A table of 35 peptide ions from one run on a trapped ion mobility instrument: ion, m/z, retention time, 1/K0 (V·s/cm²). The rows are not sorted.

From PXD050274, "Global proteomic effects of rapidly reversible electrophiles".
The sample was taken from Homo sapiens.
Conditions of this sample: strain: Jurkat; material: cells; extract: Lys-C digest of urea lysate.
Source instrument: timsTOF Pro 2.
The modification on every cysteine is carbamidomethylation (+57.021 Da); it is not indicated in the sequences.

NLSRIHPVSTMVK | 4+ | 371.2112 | 22.6 min | 0.720
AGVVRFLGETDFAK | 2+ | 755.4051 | 33.5 min | 1.027
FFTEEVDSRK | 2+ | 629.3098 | 24.0 min | 0.929
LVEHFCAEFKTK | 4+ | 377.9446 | 25.3 min | 0.716
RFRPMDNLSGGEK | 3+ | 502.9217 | 21.5 min | 0.806
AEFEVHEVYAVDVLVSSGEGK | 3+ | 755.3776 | 62.8 min | 0.975
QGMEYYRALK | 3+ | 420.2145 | 24.8 min | 0.710
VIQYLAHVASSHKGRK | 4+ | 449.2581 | 19.5 min | 0.727
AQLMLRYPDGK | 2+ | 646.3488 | 27.8 min | 0.940
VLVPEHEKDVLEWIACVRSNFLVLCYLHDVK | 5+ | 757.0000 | 51.4 min | 0.980
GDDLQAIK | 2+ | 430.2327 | 22.1 min | 0.754
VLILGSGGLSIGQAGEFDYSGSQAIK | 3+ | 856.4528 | 43.6 min | 1.126
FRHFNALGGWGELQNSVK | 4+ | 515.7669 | 33.5 min | 0.824
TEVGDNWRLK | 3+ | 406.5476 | 25.4 min | 0.718
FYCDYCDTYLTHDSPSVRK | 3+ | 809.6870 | 28.2 min | 0.930
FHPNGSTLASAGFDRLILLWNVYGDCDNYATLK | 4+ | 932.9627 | 50.0 min | 1.082
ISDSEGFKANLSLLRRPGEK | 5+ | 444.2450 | 29.4 min | 0.787
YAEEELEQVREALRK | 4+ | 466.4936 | 31.9 min | 0.714
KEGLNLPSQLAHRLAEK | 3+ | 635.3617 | 29.7 min | 0.906
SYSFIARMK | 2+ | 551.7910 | 27.7 min | 0.893
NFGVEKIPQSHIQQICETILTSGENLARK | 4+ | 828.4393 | 40.0 min | 1.008
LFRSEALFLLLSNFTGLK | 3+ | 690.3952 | 55.7 min | 0.945
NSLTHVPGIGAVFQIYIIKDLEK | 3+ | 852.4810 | 47.1 min | 1.071
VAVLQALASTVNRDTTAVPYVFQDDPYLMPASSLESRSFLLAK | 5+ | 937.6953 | 51.9 min | 1.146
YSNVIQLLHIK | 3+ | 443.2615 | 37.9 min | 0.757
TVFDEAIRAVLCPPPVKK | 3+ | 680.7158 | 43.0 min | 0.897
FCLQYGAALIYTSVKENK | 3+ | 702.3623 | 40.9 min | 0.967
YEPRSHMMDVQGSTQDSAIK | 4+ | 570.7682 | 22.9 min | 0.833
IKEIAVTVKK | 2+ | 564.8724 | 19.1 min | 0.869
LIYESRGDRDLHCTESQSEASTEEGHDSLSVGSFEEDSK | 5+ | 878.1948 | 27.6 min | 1.033
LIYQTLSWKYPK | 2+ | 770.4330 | 34.3 min | 1.052
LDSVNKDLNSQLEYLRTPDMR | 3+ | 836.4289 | 50.1 min | 1.052
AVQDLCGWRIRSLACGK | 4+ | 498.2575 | 31.2 min | 0.739
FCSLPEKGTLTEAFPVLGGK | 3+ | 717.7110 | 39.4 min | 0.918
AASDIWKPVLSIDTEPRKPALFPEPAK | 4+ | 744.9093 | 38.2 min | 0.997